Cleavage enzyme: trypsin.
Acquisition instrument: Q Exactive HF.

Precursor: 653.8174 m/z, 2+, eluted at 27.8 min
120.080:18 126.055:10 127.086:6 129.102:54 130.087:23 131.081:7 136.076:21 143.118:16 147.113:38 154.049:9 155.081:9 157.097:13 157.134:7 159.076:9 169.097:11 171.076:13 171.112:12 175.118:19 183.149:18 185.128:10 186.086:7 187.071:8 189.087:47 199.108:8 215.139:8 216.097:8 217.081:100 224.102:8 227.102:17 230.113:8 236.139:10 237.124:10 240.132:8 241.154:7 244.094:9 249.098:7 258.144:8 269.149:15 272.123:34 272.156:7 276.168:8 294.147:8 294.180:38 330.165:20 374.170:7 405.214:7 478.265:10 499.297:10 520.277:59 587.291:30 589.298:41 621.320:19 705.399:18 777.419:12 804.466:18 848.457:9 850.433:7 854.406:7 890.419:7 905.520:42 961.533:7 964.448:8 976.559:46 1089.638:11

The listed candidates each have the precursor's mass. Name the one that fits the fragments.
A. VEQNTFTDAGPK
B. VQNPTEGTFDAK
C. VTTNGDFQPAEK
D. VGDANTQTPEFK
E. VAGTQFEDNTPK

Answer: D
Matched b and y ions by option: 1 for A, 1 for B, 1 for C, 7 for D and 2 for E.

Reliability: 99%
Matched peaks:
ion	m/z
F immonium	120.080
a2	129.102
y1-NH3	130.087
y1	147.113
b2	157.097
int GDA	244.094
b3	272.123
y2-H2O	276.168
y2	294.180
int PEF	374.170
y3-H2O	405.214
y4	520.277
y5	621.320
y7	850.433